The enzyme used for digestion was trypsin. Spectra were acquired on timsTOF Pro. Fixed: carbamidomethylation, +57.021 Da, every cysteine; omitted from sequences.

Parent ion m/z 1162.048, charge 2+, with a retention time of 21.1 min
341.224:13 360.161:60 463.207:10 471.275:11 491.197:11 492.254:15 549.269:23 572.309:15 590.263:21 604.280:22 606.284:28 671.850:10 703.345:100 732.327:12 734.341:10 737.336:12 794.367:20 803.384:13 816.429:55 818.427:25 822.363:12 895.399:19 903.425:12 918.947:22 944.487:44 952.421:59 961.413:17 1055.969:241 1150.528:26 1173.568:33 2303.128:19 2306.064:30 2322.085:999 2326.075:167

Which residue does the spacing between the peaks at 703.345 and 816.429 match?
The difference is 113.084, which corresponds to leucine or isoleucine (L/I), residue mass 113.084.

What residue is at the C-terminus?
R (arginine).

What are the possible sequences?
VIPDFMIQGGDPTGTGMGGPGYR (confidence 0.99)

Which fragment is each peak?
- 492.254: y4
- 549.269: y5
- 737.336: y7
- 794.367: y8
- 895.399: y9
- 952.421: y10
- 1150.528: y12
- 1055.969: y21^2+
- 572.309: b5
- 703.345: b6
- 816.429: b7
- 944.487: b8
- 1173.568: b11
- 491.197: PDFM internal
- 604.280: PDFMI internal